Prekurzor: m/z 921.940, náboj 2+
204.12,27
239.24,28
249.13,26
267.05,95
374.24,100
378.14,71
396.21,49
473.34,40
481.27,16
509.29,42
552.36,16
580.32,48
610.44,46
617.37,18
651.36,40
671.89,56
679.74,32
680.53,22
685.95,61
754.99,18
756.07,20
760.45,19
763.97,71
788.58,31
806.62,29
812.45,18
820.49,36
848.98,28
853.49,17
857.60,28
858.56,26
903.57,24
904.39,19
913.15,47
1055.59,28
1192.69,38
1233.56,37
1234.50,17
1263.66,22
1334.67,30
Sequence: HEELAAHDQSDHVGLGK
Probability correct: 0.99
Formula: C77H119N25O28; Share of listed intensity explained: 82%; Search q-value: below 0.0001; Order not fixed by the main ion series: S10-D11
Peak identities: 204.12 y2 | 239.24 a2 | 249.13 b2-H2O | 267.05 b2 | 374.24 y4 | 378.14 b3-H2O | 396.21 b3 | 473.34 y5 | 481.27 a4 | 509.29 b4 | 552.36 a5 | 580.32 b5 | 610.44 y6 | 617.37 b11(2+) | 651.36 b6 | 685.95 b12(2+) | 754.99 b14-H2O(2+) | 760.45 a7 | 763.97 b14(2+) | 812.45 y8 | 820.49 b15(2+) | 848.98 b16(2+) | 853.49 y16(2+) | 903.57 b8 | 913.15 precursor-H2O(2+) | 1055.59 y10 | 1192.69 y11 | 1233.56 b11 | 1234.50 b11 isotope | 1263.66 y12 | 1334.67 y13

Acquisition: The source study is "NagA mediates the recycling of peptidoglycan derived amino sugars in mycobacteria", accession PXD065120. The biological material was derived from Mycolicibacterium smegmatis. Recorded for this sample: material: whole cells; medium: Middlebrook 7H9; time: mid-exponential phase (OD600 0.8); genotype: wild type. Digestion of the proteins employed trypsin. Instrument of acquisition: Orbitrap Fusion. MS2 resolution: low (0.5 m/z tolerance).